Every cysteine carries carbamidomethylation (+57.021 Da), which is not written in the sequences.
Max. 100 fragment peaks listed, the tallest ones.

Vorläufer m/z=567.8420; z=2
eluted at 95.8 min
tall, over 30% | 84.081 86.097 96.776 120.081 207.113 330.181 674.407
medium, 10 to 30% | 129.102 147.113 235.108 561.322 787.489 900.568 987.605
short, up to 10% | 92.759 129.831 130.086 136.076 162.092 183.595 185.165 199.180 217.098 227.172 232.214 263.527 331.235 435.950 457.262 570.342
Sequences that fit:
  FSLLLTEIAK (0.99)
Mods: none
Calculated mass: 1133.6696 Da
Error: -0.1 ppm
Bond coverage: 7 of 9
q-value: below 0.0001
From protein: UPF0111 protein YkaA (ykaA, O34454)
Observed mass: 1133.669 Da
Residues whose order the peaks leave open: T6-E7, I8-A9
Labelled peaks: 84.081 imm(K-NH3), 86.097 imm(L/I), 120.081 imm(F), 129.102 y1-H2O, 130.086 y1-NH3, 147.113 y1, 207.113 a2, 217.098 b2-H2O, 235.108 b2, 330.181 b3-H2O, 331.235 y3, 457.262 internal LLTE, 561.322 y5, 674.407 y6, 787.489 y7, 900.568 y8, 987.605 y9

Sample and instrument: Species in the dataset: Escherichia coli and Bacillus subtilis subsp. subtilis 6051-HGW. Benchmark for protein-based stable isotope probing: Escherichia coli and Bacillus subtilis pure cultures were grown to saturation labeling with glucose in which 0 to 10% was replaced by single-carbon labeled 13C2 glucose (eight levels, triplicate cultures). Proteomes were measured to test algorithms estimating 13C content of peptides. The sample: strain: ATCC 6051; material: cells; medium: Bacillus minimal medium with glucose; treatment: glucose-2-13C labeling; dose: 0% 13C2 glucose (natural abundance). Protein cleavage by trypsin. Tandem mass spectra were obtained on Q Exactive Plus by means of HCD fragmentation.